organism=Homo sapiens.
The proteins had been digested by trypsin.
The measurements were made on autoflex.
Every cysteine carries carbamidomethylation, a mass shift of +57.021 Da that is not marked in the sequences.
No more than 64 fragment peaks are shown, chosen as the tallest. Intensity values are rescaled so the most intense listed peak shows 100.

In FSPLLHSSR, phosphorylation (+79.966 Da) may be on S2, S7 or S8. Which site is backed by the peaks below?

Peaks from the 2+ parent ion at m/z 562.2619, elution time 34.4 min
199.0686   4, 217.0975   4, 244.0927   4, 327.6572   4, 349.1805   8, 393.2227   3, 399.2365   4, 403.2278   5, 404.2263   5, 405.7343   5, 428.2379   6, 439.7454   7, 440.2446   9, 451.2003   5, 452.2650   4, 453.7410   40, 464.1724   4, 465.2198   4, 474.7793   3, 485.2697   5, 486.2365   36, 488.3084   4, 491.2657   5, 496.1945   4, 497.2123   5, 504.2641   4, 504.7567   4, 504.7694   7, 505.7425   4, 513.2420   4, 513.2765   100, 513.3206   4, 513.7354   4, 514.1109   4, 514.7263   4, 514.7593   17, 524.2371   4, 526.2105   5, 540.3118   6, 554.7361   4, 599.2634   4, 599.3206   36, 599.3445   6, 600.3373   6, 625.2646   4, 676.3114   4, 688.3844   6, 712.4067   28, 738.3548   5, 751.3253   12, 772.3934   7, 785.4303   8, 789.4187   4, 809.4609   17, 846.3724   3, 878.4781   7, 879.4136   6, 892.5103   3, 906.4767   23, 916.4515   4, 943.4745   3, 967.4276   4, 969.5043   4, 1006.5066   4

y4 at 486.2365, y5 at 599.3206 and y6 at 712.4067 can be explained by S2 but not by S7. y4 at 486.2365, y5 at 599.3206 and y6 at 712.4067 can be explained by S2 but not by S8. The modification is assigned to S2: FS(+79.97)PLLHSSR.

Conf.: 99%
Peak assignments:
prec-H3PO4 2+ 513.2765
y4 486.2365
y5 599.3206
y6 712.4067
y7 809.4609
y3 349.1805
y8-H3PO4 2+ 439.7454
y8-H3PO4 878.4781
b5-H3PO4 540.3118
b2-H3PO4 217.0975